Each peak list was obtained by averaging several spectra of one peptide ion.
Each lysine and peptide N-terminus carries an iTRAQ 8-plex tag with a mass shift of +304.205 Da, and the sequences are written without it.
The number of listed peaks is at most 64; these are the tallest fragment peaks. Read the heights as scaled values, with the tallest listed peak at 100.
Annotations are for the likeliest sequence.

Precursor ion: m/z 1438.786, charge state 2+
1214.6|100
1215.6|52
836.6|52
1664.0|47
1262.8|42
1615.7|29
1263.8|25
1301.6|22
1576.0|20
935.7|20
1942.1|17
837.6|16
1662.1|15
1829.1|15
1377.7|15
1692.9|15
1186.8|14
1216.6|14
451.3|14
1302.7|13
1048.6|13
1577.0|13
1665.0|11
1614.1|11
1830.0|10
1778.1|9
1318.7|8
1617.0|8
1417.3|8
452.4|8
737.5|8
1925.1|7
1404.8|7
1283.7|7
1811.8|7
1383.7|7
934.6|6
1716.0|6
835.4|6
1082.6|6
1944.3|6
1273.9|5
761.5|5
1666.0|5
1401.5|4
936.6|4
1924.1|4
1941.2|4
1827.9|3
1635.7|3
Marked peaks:
m/z 451.3: y1 +K
m/z 836.6: y5
m/z 935.7: y6 +V
m/z 1048.6: y7 +L
m/z 1262.8: y9 +TL
m/z 1377.7: y10 +D
m/z 1576.0: y12 +PT
m/z 1778.1: y14 +DS
m/z 737.5: b3 +FVW
m/z 1214.6: b7
m/z 1301.6: b8 +S
m/z 1716.0: b12
m/z 1829.1: b13 +L
m/z 1942.1: b14 +L
m/z 761.5: y4-H2O
m/z 934.6: b5-H2O
m/z 1082.6: b6-NH3
m/z 1283.7: b8-H2O
m/z 1811.8: b13-NH3
m/z 1924.1: b14-H2O
m/z 1186.8: a7
m/z 936.6: y6 iso1
m/z 1215.6: b7 iso1
m/z 1263.8: y9 iso1
m/z 1302.7: b8 iso1
m/z 1577.0: y12 iso1
m/z 1830.0: b13 iso1
Putative peptide: FVWQSFDSPTDTLLVGQSLK
Probability correct: 99%
Other contenders: none
Elemental formula: C119[13C]14H206N30[15N]2O38
Residues whose order the peaks leave open: F1-W3, Q4-F6, P9-T10, G16-L19

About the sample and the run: The material is from Arabidopsis thaliana. The spectra were recorded with CID fragmentation. Low-resolution MS/MS; allow 0.5 m/z on fragment masses.